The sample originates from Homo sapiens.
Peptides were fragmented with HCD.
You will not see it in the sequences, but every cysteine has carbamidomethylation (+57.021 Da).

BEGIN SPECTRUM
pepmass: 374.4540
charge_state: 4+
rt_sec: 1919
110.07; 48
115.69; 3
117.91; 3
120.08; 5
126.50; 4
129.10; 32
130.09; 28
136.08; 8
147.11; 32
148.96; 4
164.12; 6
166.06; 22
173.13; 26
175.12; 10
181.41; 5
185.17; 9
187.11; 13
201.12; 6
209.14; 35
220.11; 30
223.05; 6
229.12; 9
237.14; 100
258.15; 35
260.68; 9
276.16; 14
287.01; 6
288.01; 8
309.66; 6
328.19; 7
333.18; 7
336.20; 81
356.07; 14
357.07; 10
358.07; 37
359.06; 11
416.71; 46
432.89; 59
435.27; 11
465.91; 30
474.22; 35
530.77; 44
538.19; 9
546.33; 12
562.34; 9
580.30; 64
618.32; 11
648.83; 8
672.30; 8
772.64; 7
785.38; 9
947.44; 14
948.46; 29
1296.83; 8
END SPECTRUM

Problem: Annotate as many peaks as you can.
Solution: 237.14 int(VH) | 336.20 b3 | 580.30 y10^2 | 432.89 y11^3 | 110.07 immonium H | 416.71 y7^2 | 530.77 y9^2 | 474.22 y8^2 | 209.14 int(VH-28) | 258.15 y2-18 | 129.10 y1-18 | 147.11 y1 | 465.91 y12^3 | 130.09 y1-17 | 947.44 y8 | 276.16 y2 | 618.32 y5 | 435.27 b4 | 648.83 y11^2 | 328.19 int(VID) | 309.66 y5^2

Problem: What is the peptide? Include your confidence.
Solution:
* VVHVIDVDRGEEK [99%]

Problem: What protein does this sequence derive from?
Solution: Aquaporin-4 (AQP4, P55087), residues 298 to 310.

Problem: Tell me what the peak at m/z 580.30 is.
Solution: mz=580.30; ion=y10^2; description=the last 10 residues (VIDVDRGEEK), charge 2+

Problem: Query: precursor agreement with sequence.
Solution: The m/z calculates to 374.4532, so the error is +2.1 ppm.

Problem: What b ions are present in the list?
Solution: b3 and b4.